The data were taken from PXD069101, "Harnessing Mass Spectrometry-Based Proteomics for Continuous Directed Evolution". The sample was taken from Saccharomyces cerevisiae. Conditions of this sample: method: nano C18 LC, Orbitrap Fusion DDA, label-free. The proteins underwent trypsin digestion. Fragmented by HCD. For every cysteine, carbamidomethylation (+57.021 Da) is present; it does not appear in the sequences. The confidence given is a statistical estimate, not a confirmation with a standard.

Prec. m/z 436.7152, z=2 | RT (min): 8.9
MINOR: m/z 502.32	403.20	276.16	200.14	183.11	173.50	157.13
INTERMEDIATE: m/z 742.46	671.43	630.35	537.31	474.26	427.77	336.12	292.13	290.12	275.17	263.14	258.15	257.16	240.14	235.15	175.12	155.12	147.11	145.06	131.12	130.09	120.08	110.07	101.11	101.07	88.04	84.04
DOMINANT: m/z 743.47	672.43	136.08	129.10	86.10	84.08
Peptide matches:
1) DGYVYQK | 90%
Modifications: none
Formula: C40H57N9O13
Calculated mass: 871.4076 Da
Mass error: +9.5 ppm
Matched intensity: 49%
Bond coverage: 3 of 6
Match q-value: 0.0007
Protein's organism: Saccharomyces cerevisiae
Order not fixed by the main ion series: D1-Y3, V4-Y5
What each peak is: 84.04 immonium Q-NH3 | 84.08 immonium K-NH3 | 88.04 a1 | 101.07 immonium Q | 101.11 immonium K | 129.10 y1-H2O | 130.09 y1-NH3 | 136.08 immonium Y | 145.06 a2 | 147.11 y1 | 258.15 y2-NH3 | 275.17 y2 | 336.12 b3 | 537.31 y4